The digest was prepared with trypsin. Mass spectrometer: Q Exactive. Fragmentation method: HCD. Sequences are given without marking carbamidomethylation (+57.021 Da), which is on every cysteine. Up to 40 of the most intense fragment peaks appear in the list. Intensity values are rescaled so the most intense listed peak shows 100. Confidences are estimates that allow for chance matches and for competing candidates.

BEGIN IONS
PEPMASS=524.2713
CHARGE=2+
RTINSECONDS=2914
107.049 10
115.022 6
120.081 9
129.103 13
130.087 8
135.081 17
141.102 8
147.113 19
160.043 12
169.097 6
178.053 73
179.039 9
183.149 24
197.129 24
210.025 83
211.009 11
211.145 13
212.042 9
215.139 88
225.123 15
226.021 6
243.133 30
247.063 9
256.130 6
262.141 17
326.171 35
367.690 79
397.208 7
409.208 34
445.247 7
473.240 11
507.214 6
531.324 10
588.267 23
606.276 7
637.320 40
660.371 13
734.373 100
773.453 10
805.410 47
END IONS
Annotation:
147.113: y1 +K
262.141: y2 +D
409.208: y3 +F
637.320: y5 +LD
734.373: y6 +P
367.690: y6^2
805.410: y7 +A
243.133: b2 +EL
129.103: y1-H2O
130.087: y1-NH3
507.214: y4-NH3
225.123: b2-H2O
215.139: a2
141.102: internal-AP-CO
169.097: internal-AP
183.149: internal-PL-CO
211.145: internal-PL
326.171: internal-PLD
397.208: internal-APLD
473.240: internal-PLDF
588.267: internal-PLDFD
120.081: immonium F
Candidates, best first:
* ELAPLDFDK, probability 99%
Chemical formula: C48H74N10O16; Mass error: -0.4 ppm; Matched intensity: 66%; Cleavages seen: 6 of 8; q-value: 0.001; Order not shown by the fragments: E1-L2, L5-D6